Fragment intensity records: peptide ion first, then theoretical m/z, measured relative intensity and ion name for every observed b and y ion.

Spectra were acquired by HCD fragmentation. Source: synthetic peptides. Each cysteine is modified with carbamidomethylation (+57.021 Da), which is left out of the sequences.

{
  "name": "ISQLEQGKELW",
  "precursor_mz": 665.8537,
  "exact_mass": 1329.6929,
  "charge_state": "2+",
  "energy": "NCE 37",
  "mz_array": [201.123,205.097,318.181,329.182,442.266,447.224,507.267,571.309,575.319,632.340,699.367,756.389,760.399,884.484,889.441,1002.525,1013.526,1126.610,1217.616],
  "intensity_array": [240,999,280,609,130,30,10,70,160,350,50,40,100,40,130,110,300,50,50],
  "ann": ["b2","y1","y2","b3","b4","y3","b9^2","b5","y4","y5","b6","b7","y6","b8","y7","y8","b9","b10","y10"]
}

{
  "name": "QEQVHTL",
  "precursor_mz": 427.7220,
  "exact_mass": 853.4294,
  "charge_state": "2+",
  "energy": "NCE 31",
  "mz_array": [132.102,233.150,258.108,311.651,362.175,370.208,469.277,597.336],
  "intensity_array": [294,768,337,147,263,999,252,252],
  "ann": ["y1","y2","b2","b5^2","b6^2","y3","y4","y5"]
}

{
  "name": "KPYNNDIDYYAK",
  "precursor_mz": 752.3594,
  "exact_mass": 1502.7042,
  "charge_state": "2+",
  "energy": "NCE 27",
  "mz_array": [147.113,218.150,226.155,381.213,389.218,480.725,503.261,544.277,562.256,617.304,639.786,643.788,659.304,679.307,688.312,732.331,772.388,845.415,887.415,960.442,1001.457,1115.500,1123.505,1278.564,1286.569,1357.606,1375.616],
  "intensity_array": [430,609,340,310,110,60,30,649,70,30,30,30,140,40,999,200,210,80,80,629,110,260,430,360,320,320,500],
  "ann": ["y1","y2","b2","y3","b3","b8^2","b4","y4","b9^2","b5","y10^2","b10^2","y5","b11^2","y11^2","b6","y6","b7","y7","b8","y8","y9","b9","y10","b10","b11","y11"]
}

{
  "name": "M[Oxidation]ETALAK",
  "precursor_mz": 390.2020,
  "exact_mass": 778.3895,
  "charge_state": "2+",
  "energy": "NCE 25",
  "mz_array": [147.113,218.150,277.085,331.234,378.133,402.271,503.319,562.254,632.361],
  "intensity_array": [962,962,333,148,74,185,999,74,518],
  "ann": ["y1","y2","b2","y3","b3","y4","y5","b5","y6"]
}

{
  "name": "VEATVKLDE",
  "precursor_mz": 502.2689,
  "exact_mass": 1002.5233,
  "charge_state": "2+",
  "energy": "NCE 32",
  "mz_array": [148.060,229.118,263.087,300.155,376.171,401.203,504.266,603.335,628.366,704.383,741.451,775.420,856.477,904.462],
  "intensity_array": [110,999,80,110,50,60,649,250,210,260,20,699,40,260],
  "ann": ["y1","b2","y2","b3","y3","b4","y4","y5","b6","y6","b7","y7","b8","y8"]
}

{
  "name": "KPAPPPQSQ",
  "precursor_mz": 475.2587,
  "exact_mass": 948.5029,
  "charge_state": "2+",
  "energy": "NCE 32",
  "mz_array": [147.076,226.155,234.108,394.245,459.220,556.273,716.409,724.362,803.441],
  "intensity_array": [320,310,490,150,120,999,150,180,130],
  "ann": ["y1","b2","y2","b4","y4","y5","b7","y7","b8"]
}

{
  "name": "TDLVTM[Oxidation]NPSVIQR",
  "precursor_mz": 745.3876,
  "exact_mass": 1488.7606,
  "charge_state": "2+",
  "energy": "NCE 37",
  "mz_array": [175.119,217.082,303.178,330.166,350.211,416.262,429.234,515.330,530.282,602.362,699.415,813.458,960.493,1061.541,1160.609],
  "intensity_array": [200,659,170,539,20,190,50,80,20,90,999,559,90,300,50],
  "ann": ["y1","b2","y2","b3","y6^2","y3","b4","y4","b5","y5","y6","y7","y8","y9","y10"]
}

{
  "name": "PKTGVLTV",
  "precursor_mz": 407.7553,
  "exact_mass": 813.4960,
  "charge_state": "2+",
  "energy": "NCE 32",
  "mz_array": [118.086,219.134,226.155,298.692,327.203,332.218,349.216,384.224,483.293,488.308,596.377,697.424,717.451],
  "intensity_array": [549,999,370,20,120,20,60,60,290,20,340,160,70],
  "ann": ["y1","y2","b2","b6^2","b3","y3","b7^2","b4","b5","y5","b6","b7","y7"]
}

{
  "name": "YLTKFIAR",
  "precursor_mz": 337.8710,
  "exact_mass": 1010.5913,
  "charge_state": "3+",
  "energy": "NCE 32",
  "mz_array": [175.119,246.156,317.705,359.240,506.309,634.404],
  "intensity_array": [619,310,90,320,999,400],
  "ann": ["y1","y2","y5^2","y3","y4","y5"]
}

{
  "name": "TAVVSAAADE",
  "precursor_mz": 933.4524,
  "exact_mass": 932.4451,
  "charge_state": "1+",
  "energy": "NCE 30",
  "mz_array": [148.060,173.092,263.087,272.160,334.124,371.229,405.162,458.261,476.199,529.298,563.231,600.335,662.299,671.372],
  "intensity_array": [40,360,260,999,160,260,150,170,110,250,100,310,90,80],
  "ann": ["y1","b2","y2","b3","y3","b4","y4","b5","y5","b6","y6","b7","y7","b8"]
}

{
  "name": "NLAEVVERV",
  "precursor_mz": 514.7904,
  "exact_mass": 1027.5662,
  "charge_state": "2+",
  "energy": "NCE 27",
  "mz_array": [118.086,228.134,274.187,299.171,403.230,428.214,502.298,527.282,601.367,730.409,801.446],
  "intensity_array": [10,390,20,150,60,80,210,40,240,470,999],
  "ann": ["y1","b2","y2","b3","y3","b4","y4","b5","y5","y6","y7"]
}

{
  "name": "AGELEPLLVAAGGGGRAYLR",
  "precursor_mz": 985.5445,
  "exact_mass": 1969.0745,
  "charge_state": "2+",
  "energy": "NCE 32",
  "mz_array": [129.066,175.119,258.108,288.203,371.193,451.266,500.235,522.303,524.786,597.288,710.372,735.931,800.452,823.456,849.469,856.994,906.490,921.515,922.524,977.528,1048.565,1147.633,1260.717,1470.854,1599.897,1795.970],
  "intensity_array": [20,260,210,30,90,50,90,70,30,30,60,999,60,90,50,280,60,40,70,180,120,90,40,100,40,50],
  "ann": ["b2","y1","b3","y2","b4","y3","b5","y4","y11^2","b6","b7","y15^2","y16^2","b8","y8","y17^2","y9","y18^2","b9","y10","y11","y12","y13","y15","y16","b19"]
}

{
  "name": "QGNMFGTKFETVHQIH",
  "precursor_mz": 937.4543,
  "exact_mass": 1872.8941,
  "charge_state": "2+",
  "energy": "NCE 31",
  "mz_array": [156.077,186.087,269.161,300.130,397.219,431.171,534.278,578.239,633.347,648.838,722.373,734.394,736.308,739.348,787.893,803.378,844.914,859.920,873.425,1010.505,1138.600,1239.648,1296.670,1340.630,1443.738,1477.689],
  "intensity_array": [999,130,430,360,170,120,340,30,80,30,40,90,30,290,40,170,30,70,40,150,90,50,200,50,110,60],
  "ann": ["y1","b2","y2","b3","y3","b4","y4","b5","y5","y11^2","y12^2","y6","b7","b13^2","y13^2","b14^2","y14^2","b15^2","y15^2","y8","y9","y10","y11","b12","y12","b13"]
}

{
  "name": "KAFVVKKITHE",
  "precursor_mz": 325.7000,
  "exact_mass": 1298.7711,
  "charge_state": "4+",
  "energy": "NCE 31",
  "mz_array": [148.060,200.139,285.119,285.508,314.177,337.223,347.208,367.554,378.224,386.167,427.758,446.276,477.293,499.251,550.827,627.346,755.441,854.509],
  "intensity_array": [371,171,913,29,86,29,428,57,856,942,542,143,457,428,200,999,400,86],
  "ann": ["y1","b2","y2","y7^3","y5^2","b6^2","b3","y9^3","y6^2","y3","y7^2","b4","y8^2","y4","y9^2","y5","y6","y7"]
}